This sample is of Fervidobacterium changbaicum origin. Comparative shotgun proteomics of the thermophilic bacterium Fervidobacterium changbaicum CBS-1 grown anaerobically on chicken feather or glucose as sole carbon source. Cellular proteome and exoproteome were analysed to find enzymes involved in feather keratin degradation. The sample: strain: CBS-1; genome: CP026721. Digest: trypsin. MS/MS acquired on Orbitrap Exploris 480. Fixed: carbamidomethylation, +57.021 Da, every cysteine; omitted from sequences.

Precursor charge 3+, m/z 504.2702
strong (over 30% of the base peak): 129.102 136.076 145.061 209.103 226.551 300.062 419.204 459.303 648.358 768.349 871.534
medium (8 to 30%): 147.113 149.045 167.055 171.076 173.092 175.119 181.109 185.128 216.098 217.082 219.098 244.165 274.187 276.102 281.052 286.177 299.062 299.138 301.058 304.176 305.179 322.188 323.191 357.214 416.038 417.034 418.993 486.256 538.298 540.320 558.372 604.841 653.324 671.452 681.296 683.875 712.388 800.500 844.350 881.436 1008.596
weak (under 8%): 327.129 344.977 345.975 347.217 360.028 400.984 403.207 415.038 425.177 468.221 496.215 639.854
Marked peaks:
- 175.119: y1 +R
- 274.187: y2 +V
- 459.303: y4 +GK
- 558.372: y5 +V
- 671.452: y6 +L
- 800.500: y7 +E
- 871.534: y8 +A
- 1008.596: y9 +H
- 540.320: y10++ +A
- 604.841: y11++ +E
- 648.358: y12++ +S
- 683.875: y13++ +A
- 712.388: y14++ +G
- 145.061: b2 +SG
- 216.098: b3 +A
- 425.177: internal-SEAH
Proposed peptides:
* SGASEAHAELVGKVR [99%]
Molecular formula: C63H107N21O22
Theoretical neutral mass: 1509.7900 Da
Bonds covered: 13 of 14
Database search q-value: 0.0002
Organism: Fervidobacterium changbaicum
Precursor neutral mass: 1509.789 Da